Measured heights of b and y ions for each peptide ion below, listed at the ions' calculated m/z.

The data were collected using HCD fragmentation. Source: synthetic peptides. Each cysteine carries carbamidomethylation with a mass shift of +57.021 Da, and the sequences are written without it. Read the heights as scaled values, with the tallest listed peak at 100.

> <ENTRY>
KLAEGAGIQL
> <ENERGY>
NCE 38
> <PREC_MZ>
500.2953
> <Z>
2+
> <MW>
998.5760
	132.102, 42 (y1)
	260.160, 11 (y2)
	285.666, 2 (b6++)
	313.223, 8 (b3)
	314.177, 3 (b7++)
	570.325, 14 (b6)
	627.346, 100 (b7)
	740.430, 33 (b8)
	868.489, 6 (b9)

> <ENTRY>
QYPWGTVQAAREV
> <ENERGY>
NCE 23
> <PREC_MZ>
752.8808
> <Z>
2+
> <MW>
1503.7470
	118.086, 1 (y1)
	247.129, 1 (y2)
	292.129, 14 (b2)
	337.185, 2 (y6++)
	389.182, 2 (b3)
	403.230, 4 (y3)
	474.267, 4 (y4)
	545.304, 7 (y5)
	558.793, 1 (y10++)
	575.261, 1 (b4)
	607.320, 100 (y11++)
	629.820, 1 (b11++)
	632.283, 1 (b5)
	673.363, 11 (y6)
	688.852, 5 (y12++)
	694.341, 1 (b12++)
	733.330, 1 (b6)
	772.431, 8 (y7)
	832.399, 1 (b7)
	873.479, 5 (y8)
	930.500, 17 (y9)
	1031.495, 1 (b9)
	1102.532, 1 (b10)
	1116.580, 6 (y10)
	1213.632, 44 (y11)
	1376.696, 1 (y12)

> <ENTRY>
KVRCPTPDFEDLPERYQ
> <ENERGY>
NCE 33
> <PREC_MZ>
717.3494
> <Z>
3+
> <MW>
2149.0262
	147.076, 100 (y1)
	228.171, 3 (b2)
	298.145, 2 (y4++)
	310.140, 17 (y2)
	321.181, 2 (b5++)
	346.672, 15 (y5++)
	371.705, 7 (b6++)
	384.272, 2 (b3)
	420.231, 2 (b7++)
	466.241, 10 (y3)
	477.745, 12 (b8++)
	544.302, 2 (b4)
	551.279, 5 (b9++)
	595.283, 3 (y4)
	615.800, 5 (b10++)
	673.314, 24 (b11++)
	692.336, 62 (y5)
	729.856, 4 (b12++)
	742.403, 8 (b6)
	805.420, 19 (y6)
	920.447, 14 (y7)
	954.483, 7 (b8)
	1049.490, 7 (y8)
	1196.558, 5 (y9)
	1345.620, 3 (b11)

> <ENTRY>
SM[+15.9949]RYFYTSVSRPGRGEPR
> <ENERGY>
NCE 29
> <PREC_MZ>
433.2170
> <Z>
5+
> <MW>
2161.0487
	175.119, 4 (y1)
	196.092, 2 (b3++)
	235.075, 1 (b2)
	272.172, 27 (y2)
	277.623, 2 (b4++)
	337.853, 2 (y9+++)
	351.157, 2 (b5++)
	370.876, 4 (y10+++)
	384.709, 5 (y7++)
	391.176, 6 (b3)
	399.886, 30 (y11+++)
	401.214, 1 (y3)
	433.569, 100 (y12+++)
	458.236, 1 (y4)
	487.923, 69 (y13+++)
	506.276, 3 (y9++)
	536.946, 10 (y14+++)
	554.239, 8 (b4)
	555.810, 1 (y10++)
	591.301, 6 (y15+++)
	599.326, 4 (y11++)
	649.850, 4 (y12++)
	701.308, 8 (b5)
	731.381, 1 (y13++)
	864.371, 1 (b6)

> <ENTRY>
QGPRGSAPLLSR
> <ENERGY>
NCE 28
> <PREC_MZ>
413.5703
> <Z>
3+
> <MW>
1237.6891
	175.119, 14 (y1)
	186.087, 2 (b2)
	188.121, 2 (y3++)
	244.663, 1 (y4++)
	248.635, 1 (b5++)
	262.151, 21 (y2)
	292.151, 1 (b6++)
	293.190, 100 (y5++)
	327.670, 4 (b7++)
	328.708, 1 (y6++)
	375.235, 97 (y3)
	376.196, 9 (b8++)
	432.738, 1 (b9++)
	439.241, 1 (b4)
	478.785, 1 (y9++)
	488.319, 64 (y4)
	496.263, 1 (b5)
	527.312, 25 (y10++)
	532.796, 1 (b11++)
	555.823, 25 (y11++)
	583.295, 4 (b6)
	585.372, 65 (y5)
	654.332, 36 (b7)
	656.409, 2 (y6)
	743.441, 1 (y7)
	800.462, 1 (y8)
	864.469, 3 (b9)

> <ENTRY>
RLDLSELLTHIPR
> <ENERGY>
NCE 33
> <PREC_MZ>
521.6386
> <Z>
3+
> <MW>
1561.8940
	175.119, 7 (y1)
	261.661, 36 (y4++)
	270.192, 1 (b2)
	272.172, 35 (y2)
	293.171, 1 (b5++)
	312.185, 35 (y5++)
	357.693, 2 (b6++)
	368.727, 13 (y6++)
	385.256, 31 (y3)
	414.235, 4 (b7++)
	425.269, 10 (y7++)
	470.777, 2 (b8++)
	489.790, 1 (y8++)
	498.303, 12 (b4)
	521.301, 8 (b9++)
	522.315, 100 (y4)
	533.306, 1 (y9++)
	585.336, 12 (b5)
	589.830, 9 (b10++)
	623.362, 87 (y5)
	646.372, 3 (b11++)
	647.362, 1 (y11++)
	703.904, 1 (y12++)
	714.378, 96 (b6)
	736.446, 33 (y6)
	827.462, 68 (b7)
	849.531, 6 (y7)
	940.546, 21 (b8)
	978.573, 2 (y8)
	1041.594, 13 (b9)
	1065.605, 1 (y9)
	1178.653, 1 (b10)
	1178.689, 1 (y10)

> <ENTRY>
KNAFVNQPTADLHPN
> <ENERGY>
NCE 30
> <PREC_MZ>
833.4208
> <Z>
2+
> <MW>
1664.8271
	133.061, 3 (y1)
	230.114, 100 (y2)
	243.145, 7 (b2)
	314.182, 7 (b3)
	367.172, 16 (y3)
	461.251, 9 (b4)
	480.257, 20 (y4)
	560.319, 21 (b5)
	593.796, 6 (b11++)
	595.283, 5 (y5)
	666.321, 4 (y6)
	674.362, 8 (b6)
	718.868, 38 (b13++)
	767.368, 6 (y7)
	767.394, 6 (b14++)
	769.373, 3 (y14++)
	802.421, 25 (b7)
	864.421, 54 (y8)
	992.480, 4 (y9)
	1071.558, 2 (b10)
	1106.522, 25 (y10)
	1186.585, 21 (b11)
	1205.591, 13 (y11)
	1299.669, 27 (b12)
	1352.659, 7 (y12)
	1423.696, 7 (y13)
	1436.728, 30 (b13)
	1537.739, 2 (y14)